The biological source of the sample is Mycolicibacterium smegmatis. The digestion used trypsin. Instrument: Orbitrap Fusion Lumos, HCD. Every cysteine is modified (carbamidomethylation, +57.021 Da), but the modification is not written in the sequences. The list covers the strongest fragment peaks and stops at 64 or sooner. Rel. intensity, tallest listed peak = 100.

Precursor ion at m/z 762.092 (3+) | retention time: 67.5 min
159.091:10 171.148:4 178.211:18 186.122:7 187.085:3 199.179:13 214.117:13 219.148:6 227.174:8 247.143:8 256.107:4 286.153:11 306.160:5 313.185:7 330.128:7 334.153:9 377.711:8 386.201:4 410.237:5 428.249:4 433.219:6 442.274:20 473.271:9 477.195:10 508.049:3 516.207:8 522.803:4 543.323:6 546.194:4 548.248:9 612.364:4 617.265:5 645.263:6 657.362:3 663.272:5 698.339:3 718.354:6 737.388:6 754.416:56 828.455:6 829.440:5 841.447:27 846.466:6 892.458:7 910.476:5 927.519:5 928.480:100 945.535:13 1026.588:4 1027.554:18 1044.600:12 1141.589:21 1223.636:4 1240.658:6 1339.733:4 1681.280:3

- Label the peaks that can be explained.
  - 442.27: y4
- 543.32: y5
- 657.36: y6
- 754.42: y7
- 377.71: y7²⁺
- 841.45: y8
- 928.48: y9
- 1027.55: y10
- 1141.59: y11
- 1240.66: y12
- 1339.73: y13
- 227.17: b2
- 428.25: b4
- 612.36: b6
- 846.47: b8
- 945.54: b9
- 1044.60: b10
- 737.39: y7-NH3
- 910.48: y9-H2O
- 1223.64: y12-NH3
- 410.24: b4-H2O
- 828.46: b8-H2O
- 829.44: b8-NH3
- 927.52: b9-H2O
- 1026.59: b10-H2O
- 199.18: a2
- 186.12: internal VN-CO
- 214.12: internal VN
- 219.15: internal FV-CO
- 247.14: internal FV
- 313.19: internal VVN
- 386.20: internal NSLA

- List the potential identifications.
  1) LLNSLASFVVVNVSSPNTPGLR	0.99

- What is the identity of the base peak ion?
  m/z 928.480 corresponds to y9, i.e. the last 9 residues (SSPNTPGLR), charge 1+.

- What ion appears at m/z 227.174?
  The ion at m/z 227.174 is b2, corresponding to the first 2 residues (LL), charge 1+.